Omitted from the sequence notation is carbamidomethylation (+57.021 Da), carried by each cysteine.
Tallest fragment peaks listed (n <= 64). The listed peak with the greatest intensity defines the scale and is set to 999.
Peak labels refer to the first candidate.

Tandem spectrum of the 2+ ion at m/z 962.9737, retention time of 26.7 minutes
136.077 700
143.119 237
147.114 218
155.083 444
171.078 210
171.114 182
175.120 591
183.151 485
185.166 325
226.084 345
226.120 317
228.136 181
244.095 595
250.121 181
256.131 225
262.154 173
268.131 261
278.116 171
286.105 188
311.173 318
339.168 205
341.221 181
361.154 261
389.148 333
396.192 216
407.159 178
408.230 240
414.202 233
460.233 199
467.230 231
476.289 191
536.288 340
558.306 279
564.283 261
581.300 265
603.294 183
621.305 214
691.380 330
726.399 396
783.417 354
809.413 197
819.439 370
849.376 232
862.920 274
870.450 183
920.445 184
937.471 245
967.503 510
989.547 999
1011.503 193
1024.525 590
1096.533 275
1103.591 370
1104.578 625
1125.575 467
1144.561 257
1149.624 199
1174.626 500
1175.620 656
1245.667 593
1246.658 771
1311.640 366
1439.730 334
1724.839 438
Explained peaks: y1 +R = 175.120, y2 +S = 262.154, y4 +TL = 476.289, y6 +SQ = 691.380, y7 +Q = 819.439, y9 +GI = 989.547, y10 +N = 1103.591, y11 +A = 1174.626, y12 +A = 1245.667, b2 +EN = 244.095, b3 +Y = 407.159, b2-H2O = 226.084, b3-H2O = 389.148, Y immonium = 136.077, y11 13C = 1175.620
Proposed sequence: ENYSSVAANGIQSQTLSR, probability 90%
Mods: none
Elemental formula: C79H129N25O31
Precursor error: +2.2 ppm
Explained intensity: 33%

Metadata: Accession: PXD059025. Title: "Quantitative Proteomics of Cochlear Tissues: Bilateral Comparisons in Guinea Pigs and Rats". The study covers Rattus norvegicus and Cavia porcellus. The digestion used trypsin. Spectra were recorded on Q Exactive using HCD fragmentation.